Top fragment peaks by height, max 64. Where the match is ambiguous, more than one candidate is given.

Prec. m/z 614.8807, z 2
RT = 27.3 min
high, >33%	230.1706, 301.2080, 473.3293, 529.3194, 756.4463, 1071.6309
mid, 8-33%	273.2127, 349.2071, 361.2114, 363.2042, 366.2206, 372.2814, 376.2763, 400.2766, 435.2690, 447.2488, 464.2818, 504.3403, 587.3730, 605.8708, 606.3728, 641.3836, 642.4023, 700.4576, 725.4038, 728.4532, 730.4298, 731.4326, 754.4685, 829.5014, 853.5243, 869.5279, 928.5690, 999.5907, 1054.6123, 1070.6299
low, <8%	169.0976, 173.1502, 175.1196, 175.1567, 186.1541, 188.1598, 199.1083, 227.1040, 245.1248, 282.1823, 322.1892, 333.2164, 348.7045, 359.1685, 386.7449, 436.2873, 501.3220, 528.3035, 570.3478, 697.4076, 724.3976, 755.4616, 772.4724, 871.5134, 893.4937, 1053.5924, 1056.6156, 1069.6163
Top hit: (tmt)-AVELNPK(tmt)
Certainty: 0.90
Modified residues: a TMT 6/10/11-plex tag on the N-terminus and a TMT 6/10/11-plex tag on K7
Molecular formula: C50[13C]8H99N11[15N]2O15
Monoisotopic mass: 1227.7593 Da
Error: -10.1 ppm
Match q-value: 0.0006
Measured neutral mass: 1227.747 Da
Annotation: 230.1706 = cleaved tag | 273.2127 = a(1) | 301.2080 = b(1) | 372.2814 = a(2) | 376.2763 = y(1) | 400.2766 = b(2) | 473.3293 = y(2) | 501.3220 = a(3) | 529.3194 = b(3) | 570.3478 = y(3)-NH3 | 587.3730 = y(3) | 606.3728 = parent-NH3(2+) | 642.4023 = b(4) | 700.4576 = y(4) | 728.4532 = a(5) | 756.4463 = b(5) | 829.5014 = y(5) | 928.5690 = y(6)

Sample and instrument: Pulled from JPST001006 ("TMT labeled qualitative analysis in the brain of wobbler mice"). Derived from Mus musculus. Brain proteins digested, TMT-labelled, pooled, high-pH reversed-phase fractionated; LC-MS/MS on Q Exactive. Sample conditions: material: brain; tmt mix: wobbler and wild type; fraction: 12. Digestion was done with trypsin. Measured on Q Exactive.